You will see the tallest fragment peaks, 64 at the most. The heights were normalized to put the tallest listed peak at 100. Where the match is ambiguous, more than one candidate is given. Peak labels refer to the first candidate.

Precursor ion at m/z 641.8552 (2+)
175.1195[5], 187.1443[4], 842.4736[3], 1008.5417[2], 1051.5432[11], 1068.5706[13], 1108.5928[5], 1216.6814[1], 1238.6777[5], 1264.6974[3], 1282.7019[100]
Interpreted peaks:
175.12,y1
842.47,y7
1068.57,y9
1108.59,b10
1051.54,y9-NH3
187.14,a2
1282.70,p
Leading candidate: TIPEAFRGVHR
Match confidence: 90%
Not ruled out: n/a
Elemental formula: C57H91N19O15 | Monoisotopic mass: 1281.6942 Da | Precursor error: +1.3 ppm | Explained intensity: 93% | Source protein: Chloride intracellular channel protein 1 (CLIC1, O00299) | Position in protein: 198-208 | Neutral mass: 1281.696 Da | Order not fixed by the main ion series: T1-I2, P3-E4, A5-H10

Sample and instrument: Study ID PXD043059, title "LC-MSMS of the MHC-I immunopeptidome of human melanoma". The sample material stems from Homo sapiens. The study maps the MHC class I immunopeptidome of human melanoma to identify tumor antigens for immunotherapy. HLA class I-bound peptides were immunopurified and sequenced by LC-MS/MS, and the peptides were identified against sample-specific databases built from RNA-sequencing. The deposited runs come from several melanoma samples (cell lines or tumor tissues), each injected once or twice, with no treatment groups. Recorded for this sample: extract: MHC class I immunoprecipitated peptides. Measurement was carried out with no protease digestion. The instrument in this experiment was orbitrap.